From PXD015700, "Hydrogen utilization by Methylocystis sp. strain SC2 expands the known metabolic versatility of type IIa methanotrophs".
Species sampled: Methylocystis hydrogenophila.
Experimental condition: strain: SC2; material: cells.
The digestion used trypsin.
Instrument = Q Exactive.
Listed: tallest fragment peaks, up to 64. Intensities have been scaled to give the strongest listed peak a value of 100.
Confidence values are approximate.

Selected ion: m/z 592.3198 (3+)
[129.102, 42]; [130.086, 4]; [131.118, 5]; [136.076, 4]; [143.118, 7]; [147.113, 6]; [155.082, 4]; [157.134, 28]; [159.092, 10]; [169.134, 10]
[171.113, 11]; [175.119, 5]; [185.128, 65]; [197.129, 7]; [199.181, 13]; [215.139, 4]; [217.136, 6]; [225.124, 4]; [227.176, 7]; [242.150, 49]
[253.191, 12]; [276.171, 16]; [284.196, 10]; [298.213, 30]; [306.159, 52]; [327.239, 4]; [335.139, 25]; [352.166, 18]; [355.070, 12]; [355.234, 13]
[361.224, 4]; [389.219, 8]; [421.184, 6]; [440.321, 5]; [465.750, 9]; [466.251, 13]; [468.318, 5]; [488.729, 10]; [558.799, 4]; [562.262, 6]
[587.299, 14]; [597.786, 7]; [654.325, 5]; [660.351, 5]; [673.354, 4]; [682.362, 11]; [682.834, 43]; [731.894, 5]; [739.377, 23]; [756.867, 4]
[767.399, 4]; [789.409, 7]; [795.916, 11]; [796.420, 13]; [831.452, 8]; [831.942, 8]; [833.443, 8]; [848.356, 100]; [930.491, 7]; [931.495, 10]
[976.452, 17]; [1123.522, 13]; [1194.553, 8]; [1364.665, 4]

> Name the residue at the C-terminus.
The residue is arginine (R).

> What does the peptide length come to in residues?
16 amino acid residues.

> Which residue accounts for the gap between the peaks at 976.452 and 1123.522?
The gap comes to 147.070. The residue that fits is phenylalanine (F), residue mass 147.068.

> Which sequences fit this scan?
  IALLGLAFKPNTDDMR (99%)

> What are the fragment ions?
[(143.118, "LG-CO internal"), (157.134, "a2"), (171.113, "LG internal"), (175.119, "y1"), (185.128, "b2"), (199.181, "LL-CO internal"), (227.176, "LL internal"), (242.150, "GLA internal"), (276.171, "FK internal"), (284.196, "LLG internal"), (298.213, "b3"), (306.159, "y2"), (355.234, "ALLG internal"), (389.219, "GLAF internal"), (421.184, "y3"), (440.321, "a5"), (468.318, "b5"), (488.729, "y8++"), (562.262, "y9++"), (597.786, "y10++"), (654.325, "y11++"), (682.834, "y12++"), (739.377, "y13++"), (795.916, "y14++"), (796.420, "y14++ isotope"), (848.356, "y7"), (976.452, "y8"), (1123.522, "y9"), (1194.553, "y10"), (1364.665, "y12")]